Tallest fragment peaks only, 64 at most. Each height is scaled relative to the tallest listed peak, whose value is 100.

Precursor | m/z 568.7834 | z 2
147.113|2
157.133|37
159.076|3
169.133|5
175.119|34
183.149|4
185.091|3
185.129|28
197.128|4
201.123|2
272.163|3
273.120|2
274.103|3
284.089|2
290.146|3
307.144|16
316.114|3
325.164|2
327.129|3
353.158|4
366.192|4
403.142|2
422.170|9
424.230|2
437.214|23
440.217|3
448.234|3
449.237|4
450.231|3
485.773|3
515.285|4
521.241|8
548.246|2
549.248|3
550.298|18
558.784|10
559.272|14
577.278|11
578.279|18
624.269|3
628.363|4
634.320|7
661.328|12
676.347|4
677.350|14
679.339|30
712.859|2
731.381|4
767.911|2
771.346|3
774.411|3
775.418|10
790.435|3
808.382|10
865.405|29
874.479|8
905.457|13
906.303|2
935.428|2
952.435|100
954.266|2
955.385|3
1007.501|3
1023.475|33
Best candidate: LASGEEIFDR
Reliability: secure, 99%
Calculated monoisotopic mass: 1135.5510 Da
Error: +1.1 ppm
Backbone bonds with an ion: 9 of 9
Source protein: DNA-binding response regulator (AZI85_04460, A0A150WIH3)
Neutral mass: 1135.552 Da
Order not fixed by the main ion series: none
Fragment assignments: a2 = 157.133; y1 = 175.119; b2 = 185.129; b3 = 272.163; y2-NH3 = 273.120; int SGE = 274.103; y2 = 290.146; int GEE = 316.114; y3 = 437.214; b5-H2O = 440.217; y4 = 550.298; y5-H2O = 661.328; y5 = 679.339; y6 = 808.382; y7 = 865.405; y8 = 952.435; y9 = 1023.475
Apparently also in the isolation window: ASGHVDGFSDPLVDC[+57.0215]K/3 at m/z 568.59, with y1 = 147.113; b2 = 159.076; y2 = 307.144; b4 = 353.158; y3 = 422.170; y4 = 521.241; y5 = 634.320; y6 = 731.381; b8 = 771.346

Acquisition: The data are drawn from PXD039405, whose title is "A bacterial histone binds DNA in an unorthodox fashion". Sample conditions: organism: Bdellovibrio bacteriovorus; material: cells; extract: whole cell extract; method: Q Exactive, HCD, 120 min gradient. The protein sample was treated with trypsin for digestion. MS/MS fragmentation: HCD.